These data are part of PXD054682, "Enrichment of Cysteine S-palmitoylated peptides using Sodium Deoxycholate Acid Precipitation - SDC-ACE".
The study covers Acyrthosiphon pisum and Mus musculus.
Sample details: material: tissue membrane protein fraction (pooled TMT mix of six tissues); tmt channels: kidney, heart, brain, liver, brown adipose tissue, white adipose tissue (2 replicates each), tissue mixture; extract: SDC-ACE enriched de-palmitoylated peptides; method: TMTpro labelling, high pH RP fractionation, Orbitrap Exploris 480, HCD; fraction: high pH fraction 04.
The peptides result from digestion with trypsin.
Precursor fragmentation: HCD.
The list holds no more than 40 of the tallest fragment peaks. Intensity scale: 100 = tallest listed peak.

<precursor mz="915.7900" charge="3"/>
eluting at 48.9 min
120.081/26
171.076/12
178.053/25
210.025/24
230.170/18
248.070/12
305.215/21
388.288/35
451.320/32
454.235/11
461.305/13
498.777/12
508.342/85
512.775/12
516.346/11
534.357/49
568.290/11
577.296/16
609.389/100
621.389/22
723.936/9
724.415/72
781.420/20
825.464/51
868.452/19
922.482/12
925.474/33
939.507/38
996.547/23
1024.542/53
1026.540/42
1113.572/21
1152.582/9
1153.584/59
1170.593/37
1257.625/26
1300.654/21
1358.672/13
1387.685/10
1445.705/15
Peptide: K(tmtpro)TSC(cam)SGVEFSTSGSSNTDTGK(tmtpro) - tentative, 50%; alternatively TK(tmtpro)SC(cam)SGVEFSTSGSSNTDTGK(tmtpro) - speculative, 20%
Peak assignments for the leading candidate: imm(F) (120.081), internal SC(cam) (248.070), tag ion (305.215), y1 (451.320), b6-18^2 (454.235), y2 (508.342), b7^2 (512.775), b2-18 (516.346), b2 (534.357), b8-18^2 (568.290), b8^2 (577.296), y3 (609.389), b3 (621.389), y4 (724.415), b4 (781.420), y5 (825.464), b5 (868.452), y6-17 (922.482), b6 (925.474), y6 (939.507), a7 (996.547), b7 (1024.542), y7 (1026.540), y8 (1113.572), y9-18 (1152.582), b8 (1153.584), y9 (1170.593), y10 (1257.625), b9 (1300.654), y11 (1358.672), b10 (1387.685), y12 (1445.705)